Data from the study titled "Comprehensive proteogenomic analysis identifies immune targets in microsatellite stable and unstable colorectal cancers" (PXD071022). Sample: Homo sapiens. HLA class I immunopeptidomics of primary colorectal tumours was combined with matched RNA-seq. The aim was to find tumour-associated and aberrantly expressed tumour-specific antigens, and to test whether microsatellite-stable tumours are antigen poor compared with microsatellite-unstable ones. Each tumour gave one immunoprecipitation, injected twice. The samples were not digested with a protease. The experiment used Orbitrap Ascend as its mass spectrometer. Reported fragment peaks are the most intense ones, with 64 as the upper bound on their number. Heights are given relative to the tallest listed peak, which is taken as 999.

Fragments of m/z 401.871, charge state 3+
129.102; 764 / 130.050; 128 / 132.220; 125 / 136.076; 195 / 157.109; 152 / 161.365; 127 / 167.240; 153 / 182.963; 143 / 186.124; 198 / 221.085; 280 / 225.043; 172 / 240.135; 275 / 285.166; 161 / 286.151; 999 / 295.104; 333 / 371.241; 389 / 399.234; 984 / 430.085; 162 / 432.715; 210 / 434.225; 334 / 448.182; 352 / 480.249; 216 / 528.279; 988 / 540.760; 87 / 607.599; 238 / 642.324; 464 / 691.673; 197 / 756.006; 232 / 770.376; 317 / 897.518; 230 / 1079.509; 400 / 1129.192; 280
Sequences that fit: {"REIENQKTDA": "99%"}
PTMs: none
Theoretical neutral mass: 1202.5891 Da
Protein match: Peptidyl-prolyl cis-trans isomerase G (PPIG, Q13427)
Position in protein: 152-161
Protein's organism: Homo sapiens
Measured neutral mass: 1202.591 Da
Matched peaks: b2 286.15, a3 371.24, b3 399.23, y4 434.23, b4 528.28, b5 642.32, b6 770.38